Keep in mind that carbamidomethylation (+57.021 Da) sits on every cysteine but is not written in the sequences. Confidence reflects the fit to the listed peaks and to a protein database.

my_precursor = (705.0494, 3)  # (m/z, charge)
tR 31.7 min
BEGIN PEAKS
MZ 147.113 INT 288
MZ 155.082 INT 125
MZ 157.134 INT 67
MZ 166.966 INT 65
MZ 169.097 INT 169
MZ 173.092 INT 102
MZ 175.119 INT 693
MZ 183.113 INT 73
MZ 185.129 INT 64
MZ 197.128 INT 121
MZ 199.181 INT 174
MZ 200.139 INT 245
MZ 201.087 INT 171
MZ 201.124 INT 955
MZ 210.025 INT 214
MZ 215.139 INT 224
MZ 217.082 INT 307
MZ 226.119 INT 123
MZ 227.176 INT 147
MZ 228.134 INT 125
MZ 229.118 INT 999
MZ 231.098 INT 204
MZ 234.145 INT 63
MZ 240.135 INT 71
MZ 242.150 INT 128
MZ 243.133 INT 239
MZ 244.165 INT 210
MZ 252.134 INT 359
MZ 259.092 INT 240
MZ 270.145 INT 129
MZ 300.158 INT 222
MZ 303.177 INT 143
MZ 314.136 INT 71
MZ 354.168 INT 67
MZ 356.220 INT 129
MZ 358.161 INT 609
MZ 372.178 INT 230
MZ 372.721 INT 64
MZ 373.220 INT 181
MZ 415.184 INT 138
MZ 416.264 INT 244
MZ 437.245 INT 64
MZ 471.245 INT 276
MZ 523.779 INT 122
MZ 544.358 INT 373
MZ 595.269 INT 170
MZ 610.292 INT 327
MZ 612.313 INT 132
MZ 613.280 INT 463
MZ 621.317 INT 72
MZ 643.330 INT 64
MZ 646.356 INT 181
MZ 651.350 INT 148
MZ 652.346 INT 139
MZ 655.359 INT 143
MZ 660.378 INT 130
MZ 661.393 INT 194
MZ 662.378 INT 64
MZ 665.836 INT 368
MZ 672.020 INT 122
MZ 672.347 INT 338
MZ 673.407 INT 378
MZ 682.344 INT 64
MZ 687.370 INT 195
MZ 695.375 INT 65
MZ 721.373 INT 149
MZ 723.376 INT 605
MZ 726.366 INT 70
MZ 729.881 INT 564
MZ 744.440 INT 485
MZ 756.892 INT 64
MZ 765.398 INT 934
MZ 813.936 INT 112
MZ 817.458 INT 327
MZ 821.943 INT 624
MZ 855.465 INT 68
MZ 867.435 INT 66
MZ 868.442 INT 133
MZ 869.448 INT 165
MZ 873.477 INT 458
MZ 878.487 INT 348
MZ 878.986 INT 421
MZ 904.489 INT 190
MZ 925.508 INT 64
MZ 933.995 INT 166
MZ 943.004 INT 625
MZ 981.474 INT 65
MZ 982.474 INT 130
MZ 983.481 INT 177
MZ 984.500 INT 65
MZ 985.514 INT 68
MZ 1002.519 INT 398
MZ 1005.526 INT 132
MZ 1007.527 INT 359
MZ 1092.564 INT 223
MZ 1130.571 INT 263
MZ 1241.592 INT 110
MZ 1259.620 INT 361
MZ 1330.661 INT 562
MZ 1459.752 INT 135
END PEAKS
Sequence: VEELLAKAEQEEAEKLQR
Confidence in the match: 99%
Chemical formula: C90H153N25O33
Mass error: +9.5 ppm
Backbone bonds with an ion: 17 of 17
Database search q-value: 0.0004
Organism: Mus musculus
Matched peaks:
157.134,int(LA-CO)
173.092,int(AE-CO)
175.119,y(1)
185.129,int(LA)
199.181,int(LL-CO)
200.139,int(AK)
201.087,int(AE)
201.124,a(2)
215.139,int(EL-CO)
227.176,int(LL)
229.118,b(2)
231.098,int(EE-CO)
242.150,int(LQ)
243.133,int(EL)
259.092,int(EE)
303.177,y(2)
354.168,int(EEL-H2O)
356.220,int(ELL)
358.161,b(3)
372.178,int(EEL)
372.721,y(6)++
416.264,y(3)
437.245,y(7)++
471.245,b(4)
544.358,y(4)
612.313,b(11)-NH3++
621.317,y(10)-H2O++
655.359,b(6)
665.836,y(11)++
672.020,y(17)+++
673.407,y(5)
721.373,y(12)-NH3++
729.881,y(12)++
744.440,y(6)
756.892,y(13)-NH3++
765.398,y(13)++
821.943,y(14)++
855.465,y(7)-H2O
873.477,y(7)
878.487,y(15)++
878.986,y(15)++ isotope
933.995,y(16)-H2O++
943.004,y(16)++
984.500,y(8)-H2O
1002.519,y(8)
1007.527,y(17)++
1130.571,y(9)
1259.620,y(10)
1330.661,y(11)

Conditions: This one is from Mus musculus. Experimental condition: strain: RAW264.7; material: macrophage cell line whole-cell lysate; time: 20 minutes; extract: anti-Gpr54 immunoprecipitation, on-bead tryptic digest. Digestion protease: trypsin. Note that the data were acquired on Q Exactive with HCD fragmentation.